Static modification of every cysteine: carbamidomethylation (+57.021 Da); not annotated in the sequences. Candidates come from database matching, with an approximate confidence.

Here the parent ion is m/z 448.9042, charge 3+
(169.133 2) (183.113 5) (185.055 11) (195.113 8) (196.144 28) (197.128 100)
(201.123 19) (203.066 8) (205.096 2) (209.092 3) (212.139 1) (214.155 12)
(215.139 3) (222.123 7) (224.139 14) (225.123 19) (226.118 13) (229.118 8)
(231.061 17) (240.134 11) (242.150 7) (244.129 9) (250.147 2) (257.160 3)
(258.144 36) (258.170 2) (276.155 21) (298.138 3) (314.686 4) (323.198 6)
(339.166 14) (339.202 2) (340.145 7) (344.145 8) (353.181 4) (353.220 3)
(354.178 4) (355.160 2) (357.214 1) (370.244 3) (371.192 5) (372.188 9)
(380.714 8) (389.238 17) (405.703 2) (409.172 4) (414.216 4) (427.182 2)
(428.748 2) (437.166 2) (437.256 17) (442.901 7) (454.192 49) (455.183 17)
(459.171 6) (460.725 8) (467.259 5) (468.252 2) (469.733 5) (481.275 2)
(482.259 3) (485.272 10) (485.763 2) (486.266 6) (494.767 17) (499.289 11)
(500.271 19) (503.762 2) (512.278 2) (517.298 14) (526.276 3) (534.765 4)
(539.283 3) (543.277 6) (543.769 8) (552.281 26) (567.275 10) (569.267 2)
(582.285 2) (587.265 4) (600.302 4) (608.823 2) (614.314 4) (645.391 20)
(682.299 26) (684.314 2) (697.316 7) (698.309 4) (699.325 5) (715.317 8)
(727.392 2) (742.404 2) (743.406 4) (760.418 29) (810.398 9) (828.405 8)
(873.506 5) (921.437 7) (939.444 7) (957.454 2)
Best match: QLDDLDKQIEK
P(correct): 99%
Not ruled out: n/a
Monoisotopic mass: 1343.6933 Da
Mass error: -1.8 ppm
Matched intensity: 64%
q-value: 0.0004
Peak annotations:
201.123 internal LD-CO
203.066 internal DD-CO
214.155 a2
224.139 b2-H2O
225.123 b2-NH3
229.118 internal LD
231.061 internal DD
242.150 b2
244.129 internal DK
250.147 y4-H2O++
257.160 internal KQ
258.144 y2-H2O
276.155 y2
314.686 y5-NH3++
323.198 y5++
339.166 b3-H2O
340.145 b3-NH3
344.145 internal LDD
353.181 internal QIE-H2O
357.214 internal LDK
370.244 internal KQI
371.192 internal QIE
372.188 internal DKQ
380.714 y6++
389.238 y3
405.703 b7-H2O++
437.256 y7++
442.901 parent-H2O+++
454.192 b4-H2O
459.171 internal DDLD
469.733 b8-H2O++
485.272 internal LDKQ
485.763 y8-H2O++
494.767 y8++
499.289 y4-H2O
500.271 y4-NH3
517.298 y4
526.276 b9-H2O++
543.277 y9-H2O++
543.769 y9-NH3++
552.281 y9++
567.275 b5-H2O
608.823 y10++
645.391 y5
682.299 b6-H2O
742.404 y6-H2O
760.418 y6
810.398 b7-H2O
828.405 b7
873.506 y7
939.444 b8-NH3

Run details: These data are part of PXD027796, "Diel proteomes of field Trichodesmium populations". Recorded for this sample: organism: Trichodesmium; material: colonies of mixed morphology; setting: open ocean surface, subtropical Atlantic; extract: SDS protein extract, tryptic digest. The digest was prepared with trypsin. Instrument for these spectra: Q Exactive HF.